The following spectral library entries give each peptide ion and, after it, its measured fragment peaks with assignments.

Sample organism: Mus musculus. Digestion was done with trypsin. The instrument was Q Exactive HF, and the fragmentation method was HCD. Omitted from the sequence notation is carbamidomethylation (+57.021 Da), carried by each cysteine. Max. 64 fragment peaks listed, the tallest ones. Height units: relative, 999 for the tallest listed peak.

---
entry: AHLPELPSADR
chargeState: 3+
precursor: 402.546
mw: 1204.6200
peaks:
  691.307: 38
  663.313: 42
  657.324: 80
  621.334: 29
  548.281: 66  # b5
  545.270: 115  # y5
  544.239: 232
  533.223: 22
  477.234: 29
  474.326: 25
  474.264: 27
  461.202: 53
  448.213: 101  # y4
  437.228: 88
  388.701: 48
  386.155: 49
  380.188: 32
  374.221: 24
  361.182: 23  # y3
  358.160: 123
  346.157: 24
  345.223: 38
  340.177: 51
  340.151: 199
  332.160: 52
  329.165: 95
  324.144: 235
  323.646: 40
  322.186: 151  # b3
  314.134: 42
  307.117: 24
  289.132: 21
  288.201: 54
  287.116: 25
  275.123: 79
  273.136: 72  # y5++
  272.623: 53
  272.174: 48
  264.109: 24
  261.137: 22
  260.195: 21
  238.129: 27
  233.163: 96
  231.112: 21
  221.102: 157
  209.102: 97  # b2
  203.117: 49
  188.142: 58
  175.118: 142  # y1
  170.059: 41
  159.091: 176
  158.092: 22  # y1-NH3
  156.076: 30
  147.112: 50
  143.117: 51
  141.102: 106
  136.075: 95
  133.043: 28
  132.080: 31
  131.117: 32
  130.086: 26
  130.065: 40
  129.102: 89
  120.080: 999
Probability: 0.99